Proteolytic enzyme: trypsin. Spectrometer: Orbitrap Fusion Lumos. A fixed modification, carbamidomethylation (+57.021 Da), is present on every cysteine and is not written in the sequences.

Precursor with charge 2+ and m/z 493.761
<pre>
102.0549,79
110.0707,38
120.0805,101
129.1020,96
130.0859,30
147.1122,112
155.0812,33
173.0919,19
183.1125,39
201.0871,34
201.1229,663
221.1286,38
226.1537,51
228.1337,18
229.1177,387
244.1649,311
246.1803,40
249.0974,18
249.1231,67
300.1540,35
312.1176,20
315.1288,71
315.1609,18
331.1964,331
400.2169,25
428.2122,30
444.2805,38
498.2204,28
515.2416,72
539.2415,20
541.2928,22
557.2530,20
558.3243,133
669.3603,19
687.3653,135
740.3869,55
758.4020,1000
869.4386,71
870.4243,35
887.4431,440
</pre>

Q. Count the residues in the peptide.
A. 9 residues long.

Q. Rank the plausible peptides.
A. VEAENISPK (high)

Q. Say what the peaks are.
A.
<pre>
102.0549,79 immonium E
110.0707,38 ?
120.0805,101 ?
129.1020,96 y1-H2O+
130.0859,30 y1-NH3+
147.1122,112 y1+
155.0812,33 ?
173.0919,19 int EA-CO
183.1125,39 ?
201.0871,34 int EA
201.1229,663 a2+
221.1286,38 ?
226.1537,51 y2-H2O+
228.1337,18 int NI
229.1177,387 b2+
244.1649,311 y2+
246.1803,40 ?
249.0974,18 ?
249.1231,67 ?
300.1540,35 b3+
312.1176,20 ?
315.1288,71 int AEN
315.1609,18 ?
331.1964,331 y3+
400.2169,25 ?
428.2122,30 int AENI
444.2805,38 y4+
498.2204,28 ?
515.2416,72 ?
539.2415,20 ?
541.2928,22 y5-NH3+
557.2530,20 ?
558.3243,133 y5+
669.3603,19 y6-H2O+
687.3653,135 y6+
740.3869,55 y7-H2O+
758.4020,1000 y7+
869.4386,71 y8-H2O+
870.4243,35 y8-NH3+
887.4431,440 y8+
</pre>

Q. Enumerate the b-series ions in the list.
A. b2 and b3.

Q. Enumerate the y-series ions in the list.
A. y1, y2, y3, y4, y5, y6, y7 and y8.

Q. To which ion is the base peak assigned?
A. The peak at m/z 758.4020 is y7+: the last 7 residues (AENISPK), charge 1+.

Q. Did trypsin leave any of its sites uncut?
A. It has none.